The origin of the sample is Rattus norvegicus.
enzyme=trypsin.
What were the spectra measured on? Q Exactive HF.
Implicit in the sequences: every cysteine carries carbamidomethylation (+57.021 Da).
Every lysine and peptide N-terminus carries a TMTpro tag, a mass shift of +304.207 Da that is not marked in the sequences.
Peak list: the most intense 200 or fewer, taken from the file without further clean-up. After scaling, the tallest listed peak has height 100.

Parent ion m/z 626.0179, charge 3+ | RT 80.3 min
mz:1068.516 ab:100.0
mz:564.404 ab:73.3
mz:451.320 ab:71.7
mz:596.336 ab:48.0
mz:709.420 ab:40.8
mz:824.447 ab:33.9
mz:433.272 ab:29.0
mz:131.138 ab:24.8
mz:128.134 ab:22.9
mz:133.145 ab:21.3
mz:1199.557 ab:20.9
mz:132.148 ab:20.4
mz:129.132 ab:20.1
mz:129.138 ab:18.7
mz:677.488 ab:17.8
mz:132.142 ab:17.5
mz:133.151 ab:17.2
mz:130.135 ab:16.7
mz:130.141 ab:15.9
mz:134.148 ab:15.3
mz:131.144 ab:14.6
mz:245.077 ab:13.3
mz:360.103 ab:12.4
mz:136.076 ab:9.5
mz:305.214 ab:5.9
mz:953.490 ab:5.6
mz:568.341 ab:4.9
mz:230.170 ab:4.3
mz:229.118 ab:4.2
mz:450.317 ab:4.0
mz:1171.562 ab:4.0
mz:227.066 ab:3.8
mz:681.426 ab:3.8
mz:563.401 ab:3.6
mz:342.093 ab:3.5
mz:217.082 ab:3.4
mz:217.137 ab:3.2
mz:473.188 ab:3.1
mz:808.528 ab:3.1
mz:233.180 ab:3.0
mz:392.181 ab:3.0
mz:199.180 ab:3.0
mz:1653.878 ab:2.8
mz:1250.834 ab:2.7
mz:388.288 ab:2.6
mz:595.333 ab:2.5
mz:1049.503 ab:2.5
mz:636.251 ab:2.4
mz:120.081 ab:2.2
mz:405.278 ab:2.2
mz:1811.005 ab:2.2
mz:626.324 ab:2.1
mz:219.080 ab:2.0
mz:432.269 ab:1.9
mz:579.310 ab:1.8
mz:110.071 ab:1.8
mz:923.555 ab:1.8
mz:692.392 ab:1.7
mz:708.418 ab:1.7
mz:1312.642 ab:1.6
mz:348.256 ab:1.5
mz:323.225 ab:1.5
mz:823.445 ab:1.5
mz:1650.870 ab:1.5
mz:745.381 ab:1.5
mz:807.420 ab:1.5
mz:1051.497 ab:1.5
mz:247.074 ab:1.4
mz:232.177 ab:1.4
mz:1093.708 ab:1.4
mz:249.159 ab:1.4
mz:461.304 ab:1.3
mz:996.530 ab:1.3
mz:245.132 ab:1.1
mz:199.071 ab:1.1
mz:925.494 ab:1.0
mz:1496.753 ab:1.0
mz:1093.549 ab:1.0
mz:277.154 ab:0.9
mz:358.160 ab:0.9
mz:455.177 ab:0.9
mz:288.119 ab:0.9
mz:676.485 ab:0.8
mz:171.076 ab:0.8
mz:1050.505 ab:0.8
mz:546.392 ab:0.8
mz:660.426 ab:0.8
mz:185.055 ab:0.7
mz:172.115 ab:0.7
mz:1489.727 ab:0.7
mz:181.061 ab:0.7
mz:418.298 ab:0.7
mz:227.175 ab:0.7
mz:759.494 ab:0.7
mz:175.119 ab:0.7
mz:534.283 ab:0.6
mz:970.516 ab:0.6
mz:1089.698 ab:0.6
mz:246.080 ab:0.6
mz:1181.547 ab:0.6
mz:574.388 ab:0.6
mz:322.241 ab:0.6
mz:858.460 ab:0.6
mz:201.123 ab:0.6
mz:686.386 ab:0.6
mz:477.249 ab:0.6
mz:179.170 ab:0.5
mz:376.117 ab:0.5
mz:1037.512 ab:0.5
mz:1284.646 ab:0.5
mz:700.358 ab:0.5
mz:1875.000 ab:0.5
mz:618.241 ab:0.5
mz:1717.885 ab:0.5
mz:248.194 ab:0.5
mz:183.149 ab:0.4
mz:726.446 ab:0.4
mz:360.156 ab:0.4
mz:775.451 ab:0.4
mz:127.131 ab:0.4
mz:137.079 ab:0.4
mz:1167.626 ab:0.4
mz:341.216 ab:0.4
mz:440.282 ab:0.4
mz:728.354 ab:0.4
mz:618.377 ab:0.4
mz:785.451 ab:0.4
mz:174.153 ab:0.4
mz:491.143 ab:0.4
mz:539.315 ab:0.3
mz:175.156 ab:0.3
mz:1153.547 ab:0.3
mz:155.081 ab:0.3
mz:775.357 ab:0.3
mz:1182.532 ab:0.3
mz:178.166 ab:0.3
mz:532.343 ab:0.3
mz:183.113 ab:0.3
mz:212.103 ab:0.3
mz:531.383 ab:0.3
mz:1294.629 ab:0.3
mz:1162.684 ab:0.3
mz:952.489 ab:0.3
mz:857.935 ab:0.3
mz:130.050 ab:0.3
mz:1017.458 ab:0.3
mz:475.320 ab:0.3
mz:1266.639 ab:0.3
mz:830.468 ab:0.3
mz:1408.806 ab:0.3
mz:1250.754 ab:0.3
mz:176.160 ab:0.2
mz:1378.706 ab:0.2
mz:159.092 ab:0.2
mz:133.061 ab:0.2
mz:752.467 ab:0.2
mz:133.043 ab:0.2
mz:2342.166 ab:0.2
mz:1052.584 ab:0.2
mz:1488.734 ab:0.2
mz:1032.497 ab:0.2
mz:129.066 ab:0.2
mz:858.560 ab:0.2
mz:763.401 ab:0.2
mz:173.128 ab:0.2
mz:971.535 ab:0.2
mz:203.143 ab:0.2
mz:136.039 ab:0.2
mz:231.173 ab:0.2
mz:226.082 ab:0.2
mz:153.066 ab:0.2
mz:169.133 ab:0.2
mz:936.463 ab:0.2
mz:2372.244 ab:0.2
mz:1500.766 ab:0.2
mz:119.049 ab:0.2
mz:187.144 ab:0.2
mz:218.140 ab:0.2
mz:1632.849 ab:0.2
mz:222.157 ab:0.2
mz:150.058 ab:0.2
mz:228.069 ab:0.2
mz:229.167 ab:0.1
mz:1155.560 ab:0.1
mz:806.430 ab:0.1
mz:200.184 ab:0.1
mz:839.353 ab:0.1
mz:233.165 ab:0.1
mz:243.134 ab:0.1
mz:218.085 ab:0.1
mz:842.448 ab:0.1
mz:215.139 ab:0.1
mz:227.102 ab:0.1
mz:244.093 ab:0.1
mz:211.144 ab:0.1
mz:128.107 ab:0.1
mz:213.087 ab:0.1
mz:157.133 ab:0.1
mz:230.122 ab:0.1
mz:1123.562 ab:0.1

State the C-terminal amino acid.
K = lysine.

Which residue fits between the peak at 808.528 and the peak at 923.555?
The residue matching the gap of 115.027 is aspartate (D), residue mass 115.027.

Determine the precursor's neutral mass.
From (m/z − 1.00728) × 3 we get 1875.032 Da.

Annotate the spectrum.
y(1) 451.320; y(2) 564.404; y(3) 677.488; y(4) 808.528; y(5) 923.555; y(7) 1167.626; b(1) 433.272; b(2) 596.336; b(3) 709.420; b(4) 824.447; b(5) 953.490; b(6) 1068.516; b(7) 1199.557; b(8) 1312.642; y(2)-H2O 546.392; b(2)-NH3 579.310; b(3)-NH3 692.392; b(4)-H2O 806.430; b(4)-NH3 807.420; b(5)-NH3 936.463; b(6)-NH3 1051.497; b(7)-H2O 1181.547; b(7)-NH3 1182.532; b(8)-H2O 1294.629; a(1) 405.278; a(2) 568.341; a(3) 681.426; a(5) 925.494; a(7) 1171.562; a(8) 1284.646; int(LL-CO) 199.180; int(LD-CO) 201.123; int(DE-CO) 217.082; int(ML-CO) 217.137; int(DM-CO) 219.080; int(DE-H2O) 227.066; int(LL) 227.175; int(LD) 229.118; int(DE) 245.077; int(ML) 245.132; int(DM) 247.074; int(YL-CO) 249.159; int(YL) 277.154; int(DED-H2O) 342.093; int(LDE) 358.160; int(DED) 360.103; int(DML) 360.156; int(EDM) 376.117; int(YLD) 392.181; int(LDED) 473.188; int(DEDM) 491.143; Y immonium 136.076; tag ion 305.214; reporter 127.131; reporter 128.134; reporter 129.132; reporter 129.138; reporter 130.135; reporter 130.141; reporter 131.138; reporter 131.144; reporter 132.142; reporter 132.148; reporter 133.145; reporter 133.151; reporter 134.148; Y immonium M+1 137.079; int(LL-CO) M+1 200.184; int(DE-CO) M+1 218.085; int(ML-CO) M+1 218.140; int(DE-H2O) M+1 228.069; int(LD) M+1 230.122; int(DE) M+1 246.080

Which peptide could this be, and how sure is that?
QYLDEDMLLK (0.99)

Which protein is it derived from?
Secretogranin-2 (Scg2, P10362), residues 585 to 594.

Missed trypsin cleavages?
There are none.